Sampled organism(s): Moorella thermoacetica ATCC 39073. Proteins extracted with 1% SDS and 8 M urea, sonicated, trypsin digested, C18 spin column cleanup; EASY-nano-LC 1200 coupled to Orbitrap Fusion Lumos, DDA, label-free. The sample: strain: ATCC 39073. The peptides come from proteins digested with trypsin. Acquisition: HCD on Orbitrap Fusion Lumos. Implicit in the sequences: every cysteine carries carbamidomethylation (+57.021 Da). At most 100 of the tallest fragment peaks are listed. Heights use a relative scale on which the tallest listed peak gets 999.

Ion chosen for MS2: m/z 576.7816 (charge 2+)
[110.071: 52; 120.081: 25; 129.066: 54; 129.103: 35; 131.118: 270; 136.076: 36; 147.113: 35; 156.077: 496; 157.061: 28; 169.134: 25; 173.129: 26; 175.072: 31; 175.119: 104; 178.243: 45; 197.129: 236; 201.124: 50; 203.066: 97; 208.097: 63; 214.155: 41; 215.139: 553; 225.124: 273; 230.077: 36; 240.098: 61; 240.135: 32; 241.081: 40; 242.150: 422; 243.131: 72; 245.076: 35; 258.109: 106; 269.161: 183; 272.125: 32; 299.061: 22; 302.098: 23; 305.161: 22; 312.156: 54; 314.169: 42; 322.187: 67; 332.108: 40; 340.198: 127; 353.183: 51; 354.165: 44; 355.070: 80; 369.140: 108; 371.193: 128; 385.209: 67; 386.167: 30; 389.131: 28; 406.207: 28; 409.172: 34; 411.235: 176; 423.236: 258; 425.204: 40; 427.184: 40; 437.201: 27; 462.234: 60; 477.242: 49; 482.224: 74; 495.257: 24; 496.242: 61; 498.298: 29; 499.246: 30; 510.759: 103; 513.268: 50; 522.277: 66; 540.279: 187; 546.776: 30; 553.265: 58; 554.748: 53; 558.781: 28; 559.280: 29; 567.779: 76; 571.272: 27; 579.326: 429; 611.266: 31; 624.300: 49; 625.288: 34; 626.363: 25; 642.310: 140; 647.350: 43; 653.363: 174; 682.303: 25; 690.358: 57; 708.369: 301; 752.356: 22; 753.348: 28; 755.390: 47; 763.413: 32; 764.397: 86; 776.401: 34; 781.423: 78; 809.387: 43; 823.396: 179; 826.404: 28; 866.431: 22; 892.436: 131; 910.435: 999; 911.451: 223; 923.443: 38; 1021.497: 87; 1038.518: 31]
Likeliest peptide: EISDEGVTFR
P(correct): 99%
Other candidates: n/a
Mods: none
Chemical formula: C49H77N13O19
Calculated monoisotopic mass: 1151.5459 Da
Error: +2.4 ppm
Matched intensity: 37%
Bonds covered: 7 of 9
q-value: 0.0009
Neutral mass: 1151.549 Da
Ions assigned: 910.435 -> y8; 215.139 -> a2; 579.326 -> y5; 708.369 -> y6; 225.124 -> b2-18; 423.236 -> y3; 823.396 -> y7; 175.119 -> y1; 567.779 -> precursor-18(2+); 322.187 -> y2; 690.358 -> y6-18; 312.156 -> b3-18; 427.184 -> b4-18; 332.108 -> SDE internal; 389.131 -> SDEG internal; 406.207 -> y3-17; 120.081 -> imm. F; 302.098 -> DEG internal; 305.161 -> y2-17
Likely also present: LQEQLEAAIH, 2+, precursor 576.31. Ions: 156.077 -> y1; 242.150 -> b2; 269.161 -> y2; 340.198 -> y3; 371.193 -> b3; 411.235 -> y4; 540.279 -> y5; 653.363 -> y6; 781.423 -> y7; 1038.518 -> y9